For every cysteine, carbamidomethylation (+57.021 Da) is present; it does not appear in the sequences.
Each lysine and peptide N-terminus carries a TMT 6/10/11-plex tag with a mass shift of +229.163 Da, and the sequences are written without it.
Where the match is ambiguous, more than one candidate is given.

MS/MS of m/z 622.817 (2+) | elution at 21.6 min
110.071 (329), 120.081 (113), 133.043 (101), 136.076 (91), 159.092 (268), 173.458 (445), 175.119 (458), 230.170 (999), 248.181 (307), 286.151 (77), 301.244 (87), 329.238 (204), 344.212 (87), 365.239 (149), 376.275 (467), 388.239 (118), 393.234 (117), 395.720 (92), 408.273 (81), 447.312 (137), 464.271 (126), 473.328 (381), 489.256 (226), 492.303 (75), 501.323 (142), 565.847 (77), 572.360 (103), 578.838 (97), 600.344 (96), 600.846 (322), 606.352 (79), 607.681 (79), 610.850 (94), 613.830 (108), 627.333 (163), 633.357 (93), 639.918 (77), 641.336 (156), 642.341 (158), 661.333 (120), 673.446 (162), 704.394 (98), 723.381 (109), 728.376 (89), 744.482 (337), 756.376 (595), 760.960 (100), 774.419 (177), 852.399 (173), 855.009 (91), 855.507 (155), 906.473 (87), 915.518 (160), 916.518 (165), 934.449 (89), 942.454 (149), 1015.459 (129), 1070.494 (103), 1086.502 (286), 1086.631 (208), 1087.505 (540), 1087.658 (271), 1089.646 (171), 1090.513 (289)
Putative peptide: YAYEWQR
Confidence in the match: almost certain, 99%
Theoretical neutral mass: 1243.6189 Da | Explained intensity: 30% | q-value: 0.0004 | From protein: Synergin gamma (SYNRG, Q9UMZ2) | Protein positions: 1127-1133
Ions assigned: 136.076 immonium Y, 159.092 immonium W, 175.119 y1, 230.170 cleaved tag, 286.151 y2-NH3, 365.239 a1, 393.234 b1, 464.271 b2, 489.256 y3, 627.333 b3, 728.376 a4, 756.376 b4, 852.399 y6, 942.454 b5

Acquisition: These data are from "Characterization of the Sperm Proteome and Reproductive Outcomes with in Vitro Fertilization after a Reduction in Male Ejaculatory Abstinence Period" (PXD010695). Source organism: Homo sapiens. Conditions of this sample: material: sperm from semen; clinical group: normal. The proteins underwent trypsin digestion. Tandem mass spectra were obtained on Orbitrap Fusion by means of HCD fragmentation.